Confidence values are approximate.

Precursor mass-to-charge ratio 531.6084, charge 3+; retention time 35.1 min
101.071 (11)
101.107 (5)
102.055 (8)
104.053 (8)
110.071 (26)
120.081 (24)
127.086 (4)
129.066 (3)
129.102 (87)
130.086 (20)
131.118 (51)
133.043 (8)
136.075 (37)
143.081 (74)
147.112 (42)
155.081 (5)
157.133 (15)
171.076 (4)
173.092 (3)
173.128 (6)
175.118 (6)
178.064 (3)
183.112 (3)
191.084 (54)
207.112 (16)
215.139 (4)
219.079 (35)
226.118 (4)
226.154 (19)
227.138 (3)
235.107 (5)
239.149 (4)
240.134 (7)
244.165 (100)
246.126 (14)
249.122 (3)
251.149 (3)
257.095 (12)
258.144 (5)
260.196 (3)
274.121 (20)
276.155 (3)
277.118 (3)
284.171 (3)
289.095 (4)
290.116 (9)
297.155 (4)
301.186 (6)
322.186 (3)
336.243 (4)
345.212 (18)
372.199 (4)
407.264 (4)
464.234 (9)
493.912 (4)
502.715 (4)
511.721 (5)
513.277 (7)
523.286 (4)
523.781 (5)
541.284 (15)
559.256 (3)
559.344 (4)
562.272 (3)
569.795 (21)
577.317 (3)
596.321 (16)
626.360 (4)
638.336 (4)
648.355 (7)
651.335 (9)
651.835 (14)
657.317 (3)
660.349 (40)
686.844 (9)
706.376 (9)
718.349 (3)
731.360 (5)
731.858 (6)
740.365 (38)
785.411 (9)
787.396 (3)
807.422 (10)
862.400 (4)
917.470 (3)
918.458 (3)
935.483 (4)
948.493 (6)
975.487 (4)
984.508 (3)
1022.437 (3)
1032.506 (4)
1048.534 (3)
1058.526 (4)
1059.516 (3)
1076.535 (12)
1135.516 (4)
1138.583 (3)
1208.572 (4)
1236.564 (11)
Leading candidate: LC(cam)QSRPYETITPK
Estimated probability: 0.99
Formula: C69H113N19O22S | Calculated mass: 1591.8028 Da | Error: +0.3 ppm | Precursor neutral mass: 1591.803 Da
What each peak is: imm. Q 101.071; imm. K 101.107; imm. E 102.055; y1-18 129.102; y1-17 130.086; imm. C(cam) 133.043; imm. Y 136.075; y1 147.112; y2-18 226.154; y2-17 227.138; y2 244.165; a2 246.126; b2 274.121; y3 345.212; QSR internal 372.199; y12^3 493.912; b9-18^2 559.256; y5 559.344; y10^2 596.321; y11-17^2 651.835; y11^2 660.349; y12-18^2 731.360; y12-17^2 731.858; y12^2 740.365; y8 948.493; b9 1135.516
Further peaks fit a co-eluting peptide: KQTPSDFLK (2+), giving y2 260.196; y3 407.264; b6 657.317; y6 706.376; y7 807.422; b8 917.470; y8 935.483

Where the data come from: Material from Homo sapiens was analysed. Experimental condition: method: strong cation exchange fractionation; extract: strong cation exchange peptide fraction; fraction: SCX fraction X. The peptides come from proteins digested with trypsin. Note that fragmentation was by HCD.